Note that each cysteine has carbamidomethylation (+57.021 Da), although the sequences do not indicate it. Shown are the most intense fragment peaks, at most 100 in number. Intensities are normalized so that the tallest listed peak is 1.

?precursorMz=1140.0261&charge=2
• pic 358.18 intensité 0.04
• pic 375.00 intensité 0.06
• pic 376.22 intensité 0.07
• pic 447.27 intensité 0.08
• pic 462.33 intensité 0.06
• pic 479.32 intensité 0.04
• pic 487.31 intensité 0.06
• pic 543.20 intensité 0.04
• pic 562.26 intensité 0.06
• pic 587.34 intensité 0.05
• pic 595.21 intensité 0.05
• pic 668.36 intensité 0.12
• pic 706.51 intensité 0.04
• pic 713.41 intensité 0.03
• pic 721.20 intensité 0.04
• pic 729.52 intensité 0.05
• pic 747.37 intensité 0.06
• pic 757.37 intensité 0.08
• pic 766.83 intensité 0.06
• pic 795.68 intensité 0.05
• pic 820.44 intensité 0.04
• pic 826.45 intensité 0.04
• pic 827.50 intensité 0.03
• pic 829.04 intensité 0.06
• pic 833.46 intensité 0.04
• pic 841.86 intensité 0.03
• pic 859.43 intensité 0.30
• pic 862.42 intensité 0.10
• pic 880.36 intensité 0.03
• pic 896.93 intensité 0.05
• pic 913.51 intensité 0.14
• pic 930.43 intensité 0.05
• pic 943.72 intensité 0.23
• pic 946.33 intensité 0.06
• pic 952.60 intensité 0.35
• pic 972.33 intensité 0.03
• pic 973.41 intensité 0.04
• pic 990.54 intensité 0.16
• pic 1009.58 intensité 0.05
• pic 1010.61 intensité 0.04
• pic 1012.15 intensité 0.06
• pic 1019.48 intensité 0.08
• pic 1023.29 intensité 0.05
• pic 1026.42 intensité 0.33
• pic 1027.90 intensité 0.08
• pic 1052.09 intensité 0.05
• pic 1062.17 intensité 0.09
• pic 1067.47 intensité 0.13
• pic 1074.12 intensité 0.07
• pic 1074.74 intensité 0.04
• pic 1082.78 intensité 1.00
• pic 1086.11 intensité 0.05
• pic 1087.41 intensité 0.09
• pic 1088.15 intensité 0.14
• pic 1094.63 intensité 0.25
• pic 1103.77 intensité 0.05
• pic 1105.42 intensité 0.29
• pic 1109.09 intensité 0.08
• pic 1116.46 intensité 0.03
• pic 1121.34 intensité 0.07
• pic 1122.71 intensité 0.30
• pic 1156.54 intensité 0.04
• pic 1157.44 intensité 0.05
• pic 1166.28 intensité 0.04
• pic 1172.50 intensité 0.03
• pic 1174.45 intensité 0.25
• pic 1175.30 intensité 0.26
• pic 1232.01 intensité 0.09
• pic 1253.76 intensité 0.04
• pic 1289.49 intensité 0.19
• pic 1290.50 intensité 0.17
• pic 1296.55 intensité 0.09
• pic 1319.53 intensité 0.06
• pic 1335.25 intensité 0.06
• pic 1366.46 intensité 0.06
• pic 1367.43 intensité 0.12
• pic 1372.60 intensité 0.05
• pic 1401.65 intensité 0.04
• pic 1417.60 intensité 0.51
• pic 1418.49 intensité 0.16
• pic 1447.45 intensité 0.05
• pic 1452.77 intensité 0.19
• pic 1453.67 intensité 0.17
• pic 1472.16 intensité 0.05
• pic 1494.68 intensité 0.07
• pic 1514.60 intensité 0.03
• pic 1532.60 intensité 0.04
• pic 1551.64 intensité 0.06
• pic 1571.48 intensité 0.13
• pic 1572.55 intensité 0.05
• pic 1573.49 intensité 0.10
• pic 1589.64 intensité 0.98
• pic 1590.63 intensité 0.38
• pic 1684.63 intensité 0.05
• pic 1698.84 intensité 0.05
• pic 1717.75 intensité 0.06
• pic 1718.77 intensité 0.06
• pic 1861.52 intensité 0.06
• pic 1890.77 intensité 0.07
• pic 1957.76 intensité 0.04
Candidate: DLFWKGDKDCTGNFCLFR
Confidence: very high, 99%
Modifications: only the fixed ones; Molecular formula: C102H147N27O29S2; Calculated mass: 2278.0299 Da; Error: +3.4 ppm; Explained intensity: 55%; Cleavages seen: 12 of 17; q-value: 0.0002
Fragment assignments:
ion	m/z
y4	595.21
y7	913.51
y9	1174.45
y10	1289.49
y11	1417.60
y12	1532.60
y12^2+	766.83
y13	1589.64
y14	1717.75
y14^2+	859.43
y15^2+	952.60
y16^2+	1026.42
y17^2+	1082.78
b3	376.22
b4	562.26
b6	747.37
b7	862.42
b8	990.54
b9	1105.42
b11	1366.46
b14	1684.63
b16	1957.76
y9-18	1156.54
y9-17	1157.44
y12-18	1514.60
b3-18	358.18
b8-17	973.41
b9-18	1087.41
y10 13C	1290.50
y11 13C	1418.49
y13 13C	1590.63
y14 13C	1718.77

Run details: organism=Rattus norvegicus. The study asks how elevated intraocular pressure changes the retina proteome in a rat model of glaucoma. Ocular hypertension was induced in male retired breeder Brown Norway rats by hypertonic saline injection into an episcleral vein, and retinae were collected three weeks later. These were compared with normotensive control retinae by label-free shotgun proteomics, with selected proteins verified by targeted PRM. Conditions of this sample: strain: Brown Norway; material: retina. Digestion of the proteins employed trypsin. The instrument in this experiment was LTQ Orbitrap Velos. Fragment masses are of low resolution, good to about 0.5 m/z.